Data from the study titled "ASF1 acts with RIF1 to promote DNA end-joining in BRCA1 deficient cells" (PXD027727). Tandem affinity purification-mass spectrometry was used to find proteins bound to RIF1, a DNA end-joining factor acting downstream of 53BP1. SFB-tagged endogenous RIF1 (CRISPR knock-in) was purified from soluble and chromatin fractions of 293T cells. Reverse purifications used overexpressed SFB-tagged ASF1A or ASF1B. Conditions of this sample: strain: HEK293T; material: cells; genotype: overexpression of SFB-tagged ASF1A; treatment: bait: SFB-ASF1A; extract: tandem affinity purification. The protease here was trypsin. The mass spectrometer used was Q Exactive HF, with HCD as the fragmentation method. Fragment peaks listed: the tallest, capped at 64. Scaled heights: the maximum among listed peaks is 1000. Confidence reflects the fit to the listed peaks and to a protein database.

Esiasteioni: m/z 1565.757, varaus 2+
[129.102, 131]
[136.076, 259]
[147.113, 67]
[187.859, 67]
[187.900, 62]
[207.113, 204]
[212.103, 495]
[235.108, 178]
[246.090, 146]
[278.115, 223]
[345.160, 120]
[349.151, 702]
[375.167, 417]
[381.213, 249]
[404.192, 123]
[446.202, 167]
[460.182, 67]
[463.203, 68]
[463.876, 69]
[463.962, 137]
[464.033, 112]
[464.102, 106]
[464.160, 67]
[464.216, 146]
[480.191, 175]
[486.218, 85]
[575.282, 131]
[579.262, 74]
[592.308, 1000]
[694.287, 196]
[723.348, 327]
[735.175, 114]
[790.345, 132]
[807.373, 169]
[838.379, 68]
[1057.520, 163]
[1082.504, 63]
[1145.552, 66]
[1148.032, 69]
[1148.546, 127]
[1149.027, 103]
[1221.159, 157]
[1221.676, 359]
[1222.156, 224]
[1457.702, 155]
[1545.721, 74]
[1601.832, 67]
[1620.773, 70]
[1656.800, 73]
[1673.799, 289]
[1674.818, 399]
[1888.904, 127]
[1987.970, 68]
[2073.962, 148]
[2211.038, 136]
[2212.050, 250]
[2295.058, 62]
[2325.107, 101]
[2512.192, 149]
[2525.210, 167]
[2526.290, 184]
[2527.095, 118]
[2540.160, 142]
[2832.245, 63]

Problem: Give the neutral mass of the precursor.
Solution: 3129.499 Da; that is (m/z − 1.00728) times 2.

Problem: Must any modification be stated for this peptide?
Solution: No, nothing to report.

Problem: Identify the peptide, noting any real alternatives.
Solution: AYNMVDIIHSVVDEREFFEIMPNYAK (99%)

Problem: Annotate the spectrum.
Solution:
y1-H2O+	129.102
Imm-Y	136.076
y1+	147.113
a2+	207.113
int PN	212.103
b2+	235.108
int NM	246.090
int YN	278.115
int NMV	345.160
b3+	349.151
int PNY	375.167
y3+	381.213
int PNYA	446.202
int NMVD	460.182
b4+	480.191
y5-NH3+	575.282
b5+	579.262
y5+	592.308
b6+	694.287
y6+	723.348
b7-NH3+	790.345
b7+	807.373
b9+	1057.520
b19++	1148.032
b13+	1457.702
y13+	1673.799
y18+	2211.038
y18+ 13C	2212.050
b19+	2295.058

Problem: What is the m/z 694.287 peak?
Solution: The ion at m/z 694.287 is b6+, corresponding to the first 6 residues (AYNMVD), charge 1+.